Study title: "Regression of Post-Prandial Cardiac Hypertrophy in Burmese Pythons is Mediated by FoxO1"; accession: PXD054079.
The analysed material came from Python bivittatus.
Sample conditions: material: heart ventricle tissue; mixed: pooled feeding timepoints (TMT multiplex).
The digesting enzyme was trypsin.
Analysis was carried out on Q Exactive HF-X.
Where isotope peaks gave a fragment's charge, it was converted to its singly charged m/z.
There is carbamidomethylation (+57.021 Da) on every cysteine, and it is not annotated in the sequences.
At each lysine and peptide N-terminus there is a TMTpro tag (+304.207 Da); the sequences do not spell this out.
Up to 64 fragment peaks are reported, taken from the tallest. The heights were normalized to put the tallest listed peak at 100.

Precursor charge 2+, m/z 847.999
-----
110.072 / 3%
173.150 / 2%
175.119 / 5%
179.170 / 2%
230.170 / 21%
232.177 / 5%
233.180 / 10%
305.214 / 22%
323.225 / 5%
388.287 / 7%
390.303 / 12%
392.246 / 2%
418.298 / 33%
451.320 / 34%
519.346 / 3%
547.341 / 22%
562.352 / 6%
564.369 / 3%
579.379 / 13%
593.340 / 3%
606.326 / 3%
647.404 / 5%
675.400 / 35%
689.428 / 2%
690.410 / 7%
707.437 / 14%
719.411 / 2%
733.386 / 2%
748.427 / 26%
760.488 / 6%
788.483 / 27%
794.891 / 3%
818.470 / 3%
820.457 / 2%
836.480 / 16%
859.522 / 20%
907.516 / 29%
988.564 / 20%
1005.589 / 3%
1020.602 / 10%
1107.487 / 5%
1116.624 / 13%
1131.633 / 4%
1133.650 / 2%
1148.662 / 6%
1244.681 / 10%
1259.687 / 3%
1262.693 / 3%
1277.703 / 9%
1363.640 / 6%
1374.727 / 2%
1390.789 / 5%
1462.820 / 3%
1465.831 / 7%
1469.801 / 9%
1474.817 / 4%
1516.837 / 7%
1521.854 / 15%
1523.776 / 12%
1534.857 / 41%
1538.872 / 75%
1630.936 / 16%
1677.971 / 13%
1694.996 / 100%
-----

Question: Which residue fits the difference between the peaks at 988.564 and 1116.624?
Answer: The difference is 128.060, which corresponds to glutamine (Q), residue mass 128.059.

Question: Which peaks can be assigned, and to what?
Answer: 305.21 cleaved tag, 390.30 a1, 418.30 b1, 451.32 y1, 519.35 a2, 547.34 b2, 562.35 y2-NH3, 579.38 y2, 647.40 a3, 675.40 b3, 689.43 y3-H2O, 690.41 y3-NH3, 707.44 y3, 760.49 a4, 788.48 b4, 818.47 y4-H2O, 836.48 y4, 859.52 b5, 907.52 y5, 988.56 b6, 1020.60 y6, 1116.62 b7, 1131.63 y7-NH3, 1148.66 y7, 1244.68 b8, 1259.69 y8-H2O, 1277.70 y8, 1695.00 parent

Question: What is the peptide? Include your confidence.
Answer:
1) LEQIAEQQK - very high

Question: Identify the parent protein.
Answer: RNA-binding protein Raly isoform X1 (RALY, A0A9F5MXX9), residues 207 to 215.

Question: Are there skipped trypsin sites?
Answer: No site was missed.